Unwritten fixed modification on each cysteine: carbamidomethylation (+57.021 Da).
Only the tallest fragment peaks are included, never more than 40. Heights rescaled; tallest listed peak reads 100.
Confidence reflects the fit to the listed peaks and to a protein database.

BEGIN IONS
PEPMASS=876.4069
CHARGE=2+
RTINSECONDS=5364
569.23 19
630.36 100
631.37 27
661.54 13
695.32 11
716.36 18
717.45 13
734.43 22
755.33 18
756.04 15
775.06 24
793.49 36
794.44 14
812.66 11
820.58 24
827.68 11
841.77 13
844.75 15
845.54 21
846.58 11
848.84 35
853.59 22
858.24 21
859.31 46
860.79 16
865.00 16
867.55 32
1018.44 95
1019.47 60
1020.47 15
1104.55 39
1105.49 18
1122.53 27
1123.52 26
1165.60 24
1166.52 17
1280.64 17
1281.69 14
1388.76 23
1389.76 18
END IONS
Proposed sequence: EISAADFPQYPKEEQ, probability 0.90
Modified residues: none
Monoisotopic mass: 1750.8050 Da
Intensity explained: 57%
Observed mass: 1750.799 Da
Order not fixed by the main ion series: E1-I2, S3-A5, P8-Q9, P11-Q15
Matched peaks: b6-H2O 569.23, y5 630.36, y5 M+1 631.37, b7-H2O 716.36, b7 734.43, y13^2 755.33, y6 793.49, y6 M+1 794.44, parent-H2O^2 867.55, y8 1018.44, y8 M+1 1019.47, b10-H2O 1104.55, b10 1122.53, y9 1165.60, y9 M+1 1166.52, y10 1280.64, y10 M+1 1281.69

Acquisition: Sample from Magallana gigas. Experimental condition: material: gill mitochondria; extract: phosphoprotein-enriched mitochondrial proteins. The digest was prepared with trypsin. How were the ions fragmented? By CID. Fragment m/z values are accurate only to about 0.5.